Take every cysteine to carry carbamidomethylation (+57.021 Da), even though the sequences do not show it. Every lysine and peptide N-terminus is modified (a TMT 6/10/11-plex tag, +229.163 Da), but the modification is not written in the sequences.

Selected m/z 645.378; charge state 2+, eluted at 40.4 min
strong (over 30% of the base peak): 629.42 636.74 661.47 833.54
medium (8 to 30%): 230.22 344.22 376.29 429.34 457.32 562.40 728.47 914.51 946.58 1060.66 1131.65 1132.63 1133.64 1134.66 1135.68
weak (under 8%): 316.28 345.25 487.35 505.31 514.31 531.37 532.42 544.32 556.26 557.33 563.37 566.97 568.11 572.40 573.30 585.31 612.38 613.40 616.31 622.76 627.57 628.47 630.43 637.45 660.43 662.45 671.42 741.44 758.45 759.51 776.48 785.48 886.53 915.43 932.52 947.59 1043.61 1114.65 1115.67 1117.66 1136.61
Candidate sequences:
#1 NLGDVGEK - confident, 99%
Mods: only the fixed ones | Chemical formula: C50[13C]8H98N12[15N]2O18 | Monoisotopic mass: 1288.7393 Da | Intensity explained: 71% | Bond coverage: 7 of 7 | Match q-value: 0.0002 | Residues the ladder does not order: none
Labelled peaks:
316.28	a1
344.22	b1
376.29	y1
429.34	a2
457.32	b2
505.31	y2
514.31	b3
544.32	y3-H2O
562.40	y3
563.37	y3 isotope
612.38	b4-NH3
629.42	b4
630.43	b4 isotope
636.74	precursor-H2O^2+
661.47	y4
662.45	y4 isotope
728.47	b5
758.45	y5-H2O
776.48	y5
785.48	b6
833.54	y6
886.53	a7
914.51	b7
915.43	b7 isotope
946.58	y7
947.59	y7 isotope

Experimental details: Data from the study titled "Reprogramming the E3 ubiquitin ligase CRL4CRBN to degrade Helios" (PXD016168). This one is from Homo sapiens. The sample: run type: fraction series; strain: Jurkat; material: cells; health: T-cell acute lymphoblastic leukemia cell line; time: 4 hours; tmt channels: vehicle (DMSO) x3, ALV1 1 µM, ALV2 1 µM; fraction: 9. The protease used was trypsin. Acquired on Orbitrap Fusion Lumos with CID. The fragment scans are low resolution (about ±0.5 m/z).